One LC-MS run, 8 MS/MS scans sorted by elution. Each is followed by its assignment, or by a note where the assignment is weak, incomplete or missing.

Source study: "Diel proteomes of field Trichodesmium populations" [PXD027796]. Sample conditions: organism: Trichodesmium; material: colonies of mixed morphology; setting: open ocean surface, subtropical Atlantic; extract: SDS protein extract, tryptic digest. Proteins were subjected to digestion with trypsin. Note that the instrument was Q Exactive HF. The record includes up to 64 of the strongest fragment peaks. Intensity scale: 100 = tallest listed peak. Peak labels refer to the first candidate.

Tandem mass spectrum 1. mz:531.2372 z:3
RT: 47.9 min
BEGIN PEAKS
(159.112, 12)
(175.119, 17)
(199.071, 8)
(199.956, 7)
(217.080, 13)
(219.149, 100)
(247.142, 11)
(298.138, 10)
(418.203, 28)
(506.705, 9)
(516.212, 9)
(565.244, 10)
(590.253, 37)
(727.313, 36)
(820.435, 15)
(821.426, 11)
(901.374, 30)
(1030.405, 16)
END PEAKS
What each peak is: 175.119 y1 +R, 418.203 y3 +QD, 590.253 y5 +GD, 727.313 y6 +H, 901.374 y8 +SS, 1030.405 y9 +E, 565.244 y10²⁺ +V, 247.142 b2 +FV, 516.212 y4-NH3, 506.705 y9-H2O²⁺, 219.149 a2, 199.071 internal ES-H2O, 217.080 internal ES
Peptide call: FVESVESSHGDQDR
Posterior probability: 0.99
Next best: none found
Modifications: none; Chemical formula: C65H98N20O27; Theoretical neutral mass: 1590.6910 Da; Precursor mass error: -0.8 ppm; Matched intensity: 86%; Backbone bonds with an ion: 8 of 13; Measured neutral mass: 1590.690 Da

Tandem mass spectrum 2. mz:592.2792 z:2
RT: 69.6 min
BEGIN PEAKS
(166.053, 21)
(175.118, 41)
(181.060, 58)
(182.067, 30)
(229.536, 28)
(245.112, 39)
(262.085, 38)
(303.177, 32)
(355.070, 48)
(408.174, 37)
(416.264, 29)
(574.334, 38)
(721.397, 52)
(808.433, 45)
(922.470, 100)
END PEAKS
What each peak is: 175.118 y1 +R, 303.177 y2 +Q, 416.264 y3 +I, 574.334 y5 +SA, 721.397 y6 +F, 808.433 y7 +S, 922.470 y8 +N, 262.085 b2 +NM(+15.99)
Peptide call: NM(+15.99)NSFSAIQR
Posterior probability: 0.99
Next best: none found
Modifications: oxidation on M2; Chemical formula: C48H78N16O17S; Theoretical neutral mass: 1182.5452 Da; Precursor mass error: -1.1 ppm; Matched intensity: 59%; Backbone bonds with an ion: 7 of 9; Measured neutral mass: 1182.544 Da

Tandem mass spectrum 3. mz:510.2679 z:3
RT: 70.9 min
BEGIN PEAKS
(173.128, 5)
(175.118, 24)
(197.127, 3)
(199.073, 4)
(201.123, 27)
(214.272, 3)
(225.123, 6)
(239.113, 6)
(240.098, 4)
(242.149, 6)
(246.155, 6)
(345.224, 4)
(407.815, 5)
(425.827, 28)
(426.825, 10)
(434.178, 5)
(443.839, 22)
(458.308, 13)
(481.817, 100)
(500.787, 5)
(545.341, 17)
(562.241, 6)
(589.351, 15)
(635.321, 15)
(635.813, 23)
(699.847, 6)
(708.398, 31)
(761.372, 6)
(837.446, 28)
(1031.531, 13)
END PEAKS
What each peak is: none
Peptide call: unknown
Measured neutral mass: 1527.782 Da

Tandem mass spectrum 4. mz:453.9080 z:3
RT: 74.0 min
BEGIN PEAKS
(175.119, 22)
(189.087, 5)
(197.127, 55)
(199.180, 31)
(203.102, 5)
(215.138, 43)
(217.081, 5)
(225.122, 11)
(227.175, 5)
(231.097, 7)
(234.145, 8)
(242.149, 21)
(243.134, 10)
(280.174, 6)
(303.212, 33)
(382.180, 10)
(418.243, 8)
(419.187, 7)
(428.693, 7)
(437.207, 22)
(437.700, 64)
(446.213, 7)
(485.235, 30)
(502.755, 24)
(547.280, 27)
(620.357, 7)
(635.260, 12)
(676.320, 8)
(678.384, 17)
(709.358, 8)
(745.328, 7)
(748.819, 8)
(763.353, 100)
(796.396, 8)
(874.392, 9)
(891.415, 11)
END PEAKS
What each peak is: 303.212 y2 +RK, 418.243 y3 +D, 547.280 y4 +E, 676.320 y5 +E, 763.353 y6 +S, 382.180 y6²⁺, 891.415 y7 +Q, 446.213 y7²⁺, 502.755 y8²⁺ +L, 243.134 b2 +EL, 874.392 y7-NH3, 437.207 y7-H2O²⁺, 437.700 y7-NH3²⁺, 225.122 b2-H2O, 796.396 b7-NH3, 215.138 a2, 189.087 internal SE-CO, 199.180 internal LL-CO, 217.081 internal SE, 227.175 internal LL, 242.149 internal LQ
Peptide call: ELLLQSEEDRK
Posterior probability: 0.99
Next best: none found
Modifications: none; Chemical formula: C57H98N16O22; Theoretical neutral mass: 1358.7042 Da; Precursor mass error: -1.5 ppm; Matched intensity: 69%; Backbone bonds with an ion: 8 of 10; Measured neutral mass: 1358.702 Da

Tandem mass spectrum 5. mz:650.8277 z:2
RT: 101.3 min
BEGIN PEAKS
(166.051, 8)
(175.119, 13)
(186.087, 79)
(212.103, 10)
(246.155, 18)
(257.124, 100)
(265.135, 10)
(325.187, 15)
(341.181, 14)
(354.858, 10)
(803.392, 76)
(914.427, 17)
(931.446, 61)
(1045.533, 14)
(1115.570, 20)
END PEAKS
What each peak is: 175.119 y1 +R, 246.155 y2 +A, 803.392 y7, 931.446 y8 +Q, 1115.570 y10 +AL, 186.087 b2 +AN, 257.124 b3 +A, 914.427 y8-NH3
Peptide call: ANALQGELEEAR
Posterior probability: 0.99
Next best: none found
Modifications: none; Chemical formula: C53H89N17O21; Theoretical neutral mass: 1299.6419 Da; Precursor mass error: -0.8 ppm; Matched intensity: 83%; Backbone bonds with an ion: 6 of 11; Measured neutral mass: 1299.641 Da

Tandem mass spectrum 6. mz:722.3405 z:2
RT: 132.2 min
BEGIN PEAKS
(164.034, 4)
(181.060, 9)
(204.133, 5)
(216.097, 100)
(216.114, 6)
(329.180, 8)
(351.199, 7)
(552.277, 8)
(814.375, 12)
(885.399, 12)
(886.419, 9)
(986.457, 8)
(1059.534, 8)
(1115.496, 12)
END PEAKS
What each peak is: none
Peptide call: no confident match
Measured neutral mass: 1442.666 Da

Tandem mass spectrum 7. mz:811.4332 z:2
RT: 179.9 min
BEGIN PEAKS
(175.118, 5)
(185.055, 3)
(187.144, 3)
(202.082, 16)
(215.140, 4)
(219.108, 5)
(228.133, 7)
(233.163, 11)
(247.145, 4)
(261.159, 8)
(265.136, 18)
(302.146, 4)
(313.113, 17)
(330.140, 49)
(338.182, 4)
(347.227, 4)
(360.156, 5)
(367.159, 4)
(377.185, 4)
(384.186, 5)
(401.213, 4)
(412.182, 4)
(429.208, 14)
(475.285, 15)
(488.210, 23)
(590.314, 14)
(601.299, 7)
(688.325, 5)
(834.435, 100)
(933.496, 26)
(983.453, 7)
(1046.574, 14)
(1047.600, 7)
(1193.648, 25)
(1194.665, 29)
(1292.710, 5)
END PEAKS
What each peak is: 347.227 y3 +LSK, 475.285 y4 +Q, 590.314 y5 +D, 834.435 y7 +PF, 933.496 y8 +V, 1046.574 y9 +L, 1193.648 y10 +F, 1292.710 y11 +V, 202.082 b2 +SN, 330.140 b3 +Q, 429.208 b4 +V, 185.055 b2-NH3, 313.113 b3-NH3, 412.182 b4-NH3, 302.146 a3, 401.213 a4, 228.133 internal QV, 233.163 internal FL-CO, 247.145 internal VF, 261.159 internal FL, 360.156 internal PFD, 488.210 internal PFDQ, 601.299 internal PFDQL, 688.325 internal PFDQLS
Peptide call: SNQVFLVPFDQLSK
Posterior probability: 0.99
Next best: none found
Modifications: none; Chemical formula: C75H116N18O22; Theoretical neutral mass: 1620.8512 Da; Precursor mass error: +0.4 ppm; Matched intensity: 80%; Backbone bonds with an ion: 9 of 13; Measured neutral mass: 1620.852 Da

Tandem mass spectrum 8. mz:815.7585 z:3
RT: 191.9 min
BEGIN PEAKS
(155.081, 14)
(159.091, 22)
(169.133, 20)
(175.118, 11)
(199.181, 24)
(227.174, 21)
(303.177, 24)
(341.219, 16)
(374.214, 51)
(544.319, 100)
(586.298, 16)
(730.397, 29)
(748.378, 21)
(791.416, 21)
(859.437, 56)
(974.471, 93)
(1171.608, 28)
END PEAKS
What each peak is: 175.118 y1 +R, 303.177 y3 +GA, 374.214 y4 +A, 544.319 y6 +GI, 730.397 y7 +W, 859.437 y8 +E, 974.471 y9 +D, 227.174 b2 +LI, 341.219 b3 +N, 199.181 a2, 155.081 internal GP, 159.091 Imm-W
Peptide call: LINYC(+57.02)LIVGGTGPLDEWGIAGAR
Posterior probability: 0.90
Next best: none found
Modifications: carbamidomethylation on C5; Chemical formula: C110H173N29O32S; Theoretical neutral mass: 2444.2522 Da; Precursor mass error: +0.6 ppm; Matched intensity: 81%; Backbone bonds with an ion: 9 of 22; Measured neutral mass: 2444.254 Da